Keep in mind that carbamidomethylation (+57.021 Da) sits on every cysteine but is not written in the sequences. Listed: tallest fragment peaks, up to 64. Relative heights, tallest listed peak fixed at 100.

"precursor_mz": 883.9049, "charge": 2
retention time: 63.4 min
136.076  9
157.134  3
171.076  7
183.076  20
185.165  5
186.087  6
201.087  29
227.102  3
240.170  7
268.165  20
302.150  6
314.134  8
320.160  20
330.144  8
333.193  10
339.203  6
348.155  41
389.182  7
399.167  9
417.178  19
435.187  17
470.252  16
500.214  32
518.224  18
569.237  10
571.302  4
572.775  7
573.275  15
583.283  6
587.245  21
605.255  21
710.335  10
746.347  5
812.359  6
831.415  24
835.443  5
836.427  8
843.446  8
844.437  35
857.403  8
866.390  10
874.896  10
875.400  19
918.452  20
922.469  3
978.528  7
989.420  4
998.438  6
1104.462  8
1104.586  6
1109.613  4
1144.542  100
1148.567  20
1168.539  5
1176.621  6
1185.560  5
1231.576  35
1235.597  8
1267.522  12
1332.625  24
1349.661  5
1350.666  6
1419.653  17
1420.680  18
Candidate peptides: {"(+42.01)-TGFSTSPESPYTHWK": 0.99}
Formula: C81H111N19O26 | Precursor mass error: +0.3 ppm | Matched intensity: 58% | Backbone bonds with an ion: 10 of 14 | From protein: Protein arginine N-methyltransferase 1 (PRMT1, Q99873) | Protein positions: 299-313 | Species: Homo sapiens | Observed mass: 1765.795 Da | Order taken from the database: T1-G2, P7-E8, P10-Y11, W14-K15
Annotation: 136.076 -> immonium Y, 183.076 -> b2-18, 201.087 -> b2, 227.102 -> PE internal, 314.134 -> SPE internal, 320.160 -> a3, 330.144 -> b3-18, 333.193 -> y2, 348.155 -> b3, 417.178 -> b4-18, 435.187 -> b4, 470.252 -> y3, 518.224 -> b5-18, 571.302 -> y4, 572.775 -> y9^2+, 605.255 -> b6-18, 710.335 -> y12^2+, 831.415 -> y6, 874.896 -> p-18^2+, 875.400 -> p-17^2+, 918.452 -> y7, 1144.542 -> y9, 1231.576 -> y10, 1332.625 -> y11, 1419.653 -> y12

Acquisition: The sample analysed here came from Homo sapiens. Sample details: strain: A549; material: cells; treatment: TNF-alpha; extract: FLAG-TNF receptor complex pull-down, in-gel digestion; method: SILAC labelling; fraction: 6. The peptides result from digestion with trypsin. Precursor fragmentation: HCD.